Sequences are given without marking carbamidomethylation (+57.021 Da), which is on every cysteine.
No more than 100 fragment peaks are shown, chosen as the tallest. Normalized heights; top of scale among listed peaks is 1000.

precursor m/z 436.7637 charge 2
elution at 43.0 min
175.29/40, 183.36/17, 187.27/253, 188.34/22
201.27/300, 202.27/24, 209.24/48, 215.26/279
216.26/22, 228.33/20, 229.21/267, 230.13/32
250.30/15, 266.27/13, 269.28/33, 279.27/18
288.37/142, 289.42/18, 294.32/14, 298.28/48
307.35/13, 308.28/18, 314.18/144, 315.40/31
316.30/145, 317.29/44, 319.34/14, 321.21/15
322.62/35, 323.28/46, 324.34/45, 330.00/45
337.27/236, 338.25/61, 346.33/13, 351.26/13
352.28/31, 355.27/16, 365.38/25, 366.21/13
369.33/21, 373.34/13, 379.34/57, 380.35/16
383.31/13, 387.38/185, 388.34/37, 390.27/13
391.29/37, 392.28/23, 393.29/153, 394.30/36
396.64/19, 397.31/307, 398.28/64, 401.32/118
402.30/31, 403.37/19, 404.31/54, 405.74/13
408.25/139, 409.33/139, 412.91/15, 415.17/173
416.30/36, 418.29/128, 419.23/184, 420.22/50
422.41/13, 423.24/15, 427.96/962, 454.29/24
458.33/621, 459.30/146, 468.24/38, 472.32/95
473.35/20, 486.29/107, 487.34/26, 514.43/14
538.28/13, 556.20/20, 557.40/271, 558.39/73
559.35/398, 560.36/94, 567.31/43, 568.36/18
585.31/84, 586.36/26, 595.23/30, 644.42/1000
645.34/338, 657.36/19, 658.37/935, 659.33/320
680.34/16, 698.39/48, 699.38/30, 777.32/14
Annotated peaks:
175.29  y1
201.27  a2
229.21  b2
288.37  y2
298.28  b3-H2O
316.30  b3
369.33  y3-H2O
387.38  y3
388.34  y3 13C
397.31  b4-H2O
398.28  b4-H2O 13C
415.17  b4
416.30  b4 13C
427.96  precursor-H2O++
458.33  y4
459.30  y4 13C
468.24  b5-H2O
486.29  b5
487.34  b5 13C
557.40  y5
558.39  y5 13C
567.31  b6-H2O
568.36  b6-H2O 13C
585.31  b6
586.36  b6 13C
644.42  y6
645.34  y6 13C
698.39  b7
Putative peptide: DLSVAVLR [0.99]
Mods: none
Share of listed intensity explained: 53%
Source protein: tRNA (guanine(26)-N(2))-dimethyltransferase (CHLRE_10g422000v5, A0A2K3D992)
Taxon: Chlamydomonas reinhardtii

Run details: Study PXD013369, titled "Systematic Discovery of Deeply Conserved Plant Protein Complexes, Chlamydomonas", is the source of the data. Sample organism: Chlamydomonas reinhardtii. The sample: run type: fraction series; material: whole cells; fraction: 50. enzyme=trypsin. Fragmentation by CID. Low-resolution MS/MS; allow 0.5 m/z on fragment masses.